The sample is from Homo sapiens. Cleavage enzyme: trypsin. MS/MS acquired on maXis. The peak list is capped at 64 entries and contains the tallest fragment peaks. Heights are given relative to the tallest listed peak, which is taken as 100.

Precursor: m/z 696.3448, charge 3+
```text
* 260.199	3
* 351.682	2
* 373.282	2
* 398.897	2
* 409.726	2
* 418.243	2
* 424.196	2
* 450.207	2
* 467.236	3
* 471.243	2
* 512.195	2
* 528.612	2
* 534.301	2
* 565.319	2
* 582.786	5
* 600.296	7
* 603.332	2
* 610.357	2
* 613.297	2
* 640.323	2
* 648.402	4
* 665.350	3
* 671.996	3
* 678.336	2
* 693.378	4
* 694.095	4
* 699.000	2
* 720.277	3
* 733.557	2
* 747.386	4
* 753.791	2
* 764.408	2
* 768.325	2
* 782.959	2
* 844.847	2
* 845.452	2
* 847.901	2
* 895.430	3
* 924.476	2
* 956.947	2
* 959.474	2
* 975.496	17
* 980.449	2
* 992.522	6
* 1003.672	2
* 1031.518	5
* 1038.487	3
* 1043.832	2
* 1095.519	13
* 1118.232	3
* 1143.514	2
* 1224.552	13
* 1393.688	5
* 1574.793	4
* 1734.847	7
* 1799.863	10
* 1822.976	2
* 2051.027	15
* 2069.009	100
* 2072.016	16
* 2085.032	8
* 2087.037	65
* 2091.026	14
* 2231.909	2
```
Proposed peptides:
  (+57.02)-QLKEHAVEGDC(+57.02)DFQLLK (very weak, 25%)
  QLKEH(+57.02)AVEGDC(+57.02)DFQLLK (very weak, 25%)
  QLK(+57.02)EHAVEGDC(+57.02)DFQLLK (very weak, 15%)
  QLKE(+57.02)HAVEGDC(+57.02)DFQLLK (very weak, 10%)
  anything else (very weak, 25%)
Observed mass: 2086.013 Da
Fragment matches for the first candidate: 260.199 is y(2)+ +LK | 373.282 is y(3)+ +L | 648.402 is y(5)+ +FQ | 1038.487 is y(8)+ +DC(+57.02)D | 1095.519 is y(9)+ +G | 1224.552 is y(10)+ +E | 693.378 is b(5)+ | 764.408 is b(6)+ +A | 992.522 is b(8)+ +VE | 582.786 is b(10)++ +GD | 747.386 is b(6)-NH3+ | 845.452 is b(7)-H2O+ | 975.496 is b(8)-NH3+ | 1031.518 is b(9)-H2O+ | 2087.037 is precursor+